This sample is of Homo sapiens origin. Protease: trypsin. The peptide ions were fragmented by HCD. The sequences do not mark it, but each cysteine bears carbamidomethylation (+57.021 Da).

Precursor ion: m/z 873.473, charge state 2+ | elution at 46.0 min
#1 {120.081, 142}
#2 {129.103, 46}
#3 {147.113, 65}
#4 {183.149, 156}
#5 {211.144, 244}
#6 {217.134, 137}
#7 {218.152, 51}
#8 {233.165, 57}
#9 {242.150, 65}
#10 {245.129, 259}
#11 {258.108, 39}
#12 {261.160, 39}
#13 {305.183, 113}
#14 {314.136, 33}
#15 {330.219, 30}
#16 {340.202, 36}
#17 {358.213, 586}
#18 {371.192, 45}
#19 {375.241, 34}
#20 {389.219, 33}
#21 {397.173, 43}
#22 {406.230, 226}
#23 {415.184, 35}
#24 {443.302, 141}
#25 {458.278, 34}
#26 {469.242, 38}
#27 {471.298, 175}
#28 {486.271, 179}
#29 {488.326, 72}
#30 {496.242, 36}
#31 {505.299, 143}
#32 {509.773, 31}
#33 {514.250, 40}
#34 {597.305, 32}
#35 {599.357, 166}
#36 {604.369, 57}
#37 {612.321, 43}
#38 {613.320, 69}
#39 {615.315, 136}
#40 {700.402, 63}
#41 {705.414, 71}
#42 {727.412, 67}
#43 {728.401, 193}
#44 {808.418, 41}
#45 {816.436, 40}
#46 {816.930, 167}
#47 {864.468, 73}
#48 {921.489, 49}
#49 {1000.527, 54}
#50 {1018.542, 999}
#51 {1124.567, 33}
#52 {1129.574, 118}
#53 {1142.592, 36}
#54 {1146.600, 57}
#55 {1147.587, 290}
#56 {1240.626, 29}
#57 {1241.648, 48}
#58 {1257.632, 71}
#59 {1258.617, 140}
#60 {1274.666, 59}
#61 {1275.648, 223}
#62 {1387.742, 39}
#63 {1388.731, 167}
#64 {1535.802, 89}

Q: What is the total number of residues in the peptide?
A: 16 amino acid residues.

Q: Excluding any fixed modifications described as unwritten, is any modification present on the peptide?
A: Yes, deamidation on Q6.

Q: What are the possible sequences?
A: LPFLQQ(+0.98)PSETVVTSAK [99%]

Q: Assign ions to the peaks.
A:
ion	m/z
y(10)+	1018.542
b(3)+	358.213
y(11)+	1147.587
internal-PF	245.129
b(2)+	211.144
y(4)+	406.230
y(12)+	1275.648
b(6)+	728.401
internal-PFLQ	486.271
b(4)+	471.298
y(13)+	1388.731
y(15)++	816.930
b(5)+	599.357
a(2)+	183.149
y(5)+	505.299
Imm-F	120.081
a(4)+	443.302
y(12)-NH3+	1258.617
internal-PF-CO	217.134
internal-PFLQQ(+0.98)	615.315
y(11)-H2O+	1129.574
y(3)+	305.183
y(14)+	1535.802
precursor-H2O++	864.468
y(12)-H2O+	1257.632
y(7)+	705.414
internal-PSETVV	613.320
y(1)+	147.113
internal-LQ	242.150
a(6)+	700.402
internal-FL-CO	233.165
y(6)+	604.369
y(10)-H2O+	1000.527
y(2)+	218.152
y(9)+	921.489
b(11)+	1241.648
y(1)-H2O+	129.103
internal-LQQ(+0.98)	371.192
b(7)-NH3+	808.418
internal-PSETV	514.250
internal-QQ(+0.98)	258.108
internal-FL	261.160
b(3)-H2O+	340.202
internal-PSET	415.184
internal-Q(+0.98)PS	314.136
b(10)-H2O+	1124.567
internal-FLQ	389.219
y(10)++	509.773
a(3)+	330.219

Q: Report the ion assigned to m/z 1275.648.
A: Identity of m/z 1275.648: y(12)+ - the last 12 residues (QQPSETVVTSAK), charge 1+.

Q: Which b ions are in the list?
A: b2, b3, b4, b5, b6 and b11.

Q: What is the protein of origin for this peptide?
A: Perilipin-5 (PLIN5, Q00G26), residues 104 to 119.

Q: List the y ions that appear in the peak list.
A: y1, y2, y3, y4, y5, y6, y7, y9, y10, y11, y12, y13, y14 and y15.